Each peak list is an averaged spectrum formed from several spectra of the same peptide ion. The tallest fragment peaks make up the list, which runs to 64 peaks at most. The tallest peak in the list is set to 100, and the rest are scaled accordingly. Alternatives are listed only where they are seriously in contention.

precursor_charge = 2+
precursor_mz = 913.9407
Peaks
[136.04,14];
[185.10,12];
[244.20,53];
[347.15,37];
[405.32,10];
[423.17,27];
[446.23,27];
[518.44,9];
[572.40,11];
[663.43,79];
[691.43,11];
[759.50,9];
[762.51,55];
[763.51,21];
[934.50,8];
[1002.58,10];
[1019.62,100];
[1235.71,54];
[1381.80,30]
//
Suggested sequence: VAC(+57.02)DFSGAGSIVYQQPK
Certainty: 90%
Molecular formula: C80H123N21O26S
Residues the ladder does not order: V1-D4, F5-A8, G9-I11, Y13-Q15, P16-K17
Peak annotations:
136.04 immonium Y
244.20 y2
446.23 b4
663.43 y5
691.43 y13++
762.51 y6
763.51 y6 iso1
934.50 b10-H2O
1002.58 y9-NH3
1019.62 y9
1381.80 y13

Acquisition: The sample derives from Zea mays. Note that fragmentation was by HCD. MS2 resolution: low (0.5 m/z tolerance).